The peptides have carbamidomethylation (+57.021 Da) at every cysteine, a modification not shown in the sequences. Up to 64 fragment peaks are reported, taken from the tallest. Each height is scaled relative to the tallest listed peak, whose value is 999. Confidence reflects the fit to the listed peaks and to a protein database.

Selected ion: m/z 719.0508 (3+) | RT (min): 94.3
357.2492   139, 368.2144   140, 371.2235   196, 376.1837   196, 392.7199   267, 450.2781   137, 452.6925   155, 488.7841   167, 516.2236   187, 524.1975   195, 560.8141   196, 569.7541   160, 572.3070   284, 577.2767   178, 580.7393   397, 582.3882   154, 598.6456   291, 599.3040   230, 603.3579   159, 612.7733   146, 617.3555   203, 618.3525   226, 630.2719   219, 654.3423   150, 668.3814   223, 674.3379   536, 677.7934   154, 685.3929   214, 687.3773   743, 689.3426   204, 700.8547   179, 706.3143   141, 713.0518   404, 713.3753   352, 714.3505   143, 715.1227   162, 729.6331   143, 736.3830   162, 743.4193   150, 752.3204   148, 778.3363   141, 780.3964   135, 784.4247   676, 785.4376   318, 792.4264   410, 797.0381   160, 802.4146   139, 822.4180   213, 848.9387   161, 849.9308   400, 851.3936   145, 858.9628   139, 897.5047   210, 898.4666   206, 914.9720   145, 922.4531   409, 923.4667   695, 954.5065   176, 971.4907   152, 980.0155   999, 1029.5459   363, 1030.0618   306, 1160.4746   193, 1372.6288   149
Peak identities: 577.2767 = y5, 674.3379 = y6, 922.4531 = y8, 792.4264 = y14^2+, 849.9308 = y15^2+, 923.4667 = y16^2+, 980.0155 = y17^2+, 1029.5459 = y18^2+, 572.3070 = b5, 685.3929 = b6, 560.8141 = b10^2+, 617.3555 = b11^2+, 914.9720 = y16-NH3^2+, 971.4907 = y17-NH3^2+, 713.0518 = prec-H2O^3+, 713.3753 = prec-NH3^3+
Top hit: PVLFDLALNHLTFPSLDDK [0.99]
Modifications: none
Chemical formula: C101H155N23O29
Calculated monoisotopic mass: 2154.1361 Da
Precursor mass error: -2.6 ppm
Residues the ladder does not order: A7-H10, T12-F13, S15-K19

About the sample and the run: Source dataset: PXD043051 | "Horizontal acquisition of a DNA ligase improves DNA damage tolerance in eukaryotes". Taxonomy: Adineta vaga. Conditions of this sample: material: whole animal soluble protein extract. Protease used: trypsin. The instrument was timsTOF Pro.